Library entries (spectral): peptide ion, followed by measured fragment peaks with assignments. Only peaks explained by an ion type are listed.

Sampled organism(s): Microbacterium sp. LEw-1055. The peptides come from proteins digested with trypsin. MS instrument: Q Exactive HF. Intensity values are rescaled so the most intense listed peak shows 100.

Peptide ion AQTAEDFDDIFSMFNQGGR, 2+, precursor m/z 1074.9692
173.0925 66 int TA
183.0759 33 b2-NH3
200.1024 100 b2
283.1410 39 b3-H2O
301.1490 40 b3
531.2628 25 y5
678.3369 33 y6
809.3740 33 y7
896.4085 85 y8
1043.4646 88 y9
1271.5699 40 y11
1533.6536 30 y13
Conf.: very strong, 99%

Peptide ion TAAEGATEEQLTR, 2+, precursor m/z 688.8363
101.0714 16 immonium Q
102.0554 9 immonium E
115.0867 3 int AA-CO
143.0818 3 int AA
145.0972 70 a2
155.0817 9 b2-H2O
173.0922 100 b2
175.1189 11 y1
201.0879 23 int AE
226.1185 3 b3-H2O
244.1285 29 b3
258.1083 15 int EQ
276.1668 9 y2
373.1746 3 b4
389.2468 4 y3
517.3096 12 y4
646.3510 17 y5
775.3913 11 y6
876.4405 30 y7
947.4706 13 y8
1004.5027 53 y9
1133.5530 17 y10
1204.5775 16 y11
Conf.: very strong, 99%

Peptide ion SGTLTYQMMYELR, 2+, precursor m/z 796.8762
136.0754 37 immonium Y
145.0602 11 b2
159.0767 7 int GT
175.1189 68 y1
187.1434 24 int TL-CO
197.1274 9 int TL-H2O
215.1381 27 int TL
218.1124 11 a3
228.0978 77 b3-H2O
246.1076 73 b3
271.1762 8 y2-NH3
288.2023 78 y2
292.1279 9 int YQ
341.1793 22 b4-H2O
417.2471 10 y3
442.2237 8 b5-H2O
580.3073 24 y4
711.3479 32 y5
842.3895 59 y6
970.4457 75 y7
1133.5077 100 y8
1234.5507 89 y9
Conf.: very strong, 98%

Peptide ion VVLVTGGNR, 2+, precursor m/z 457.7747
72.0814 100 immonium V
86.0970 51 immonium L/I
171.1490 64 a2
175.1194 23 y1
185.1651 26 int VL-CO
199.1441 62 b2
201.1233 12 int VT
213.1591 9 int VL
312.2285 3 b3
403.2024 3 y4
504.2497 10 y5
603.3167 3 y6
716.4017 12 y7
Conf.: very strong, 99%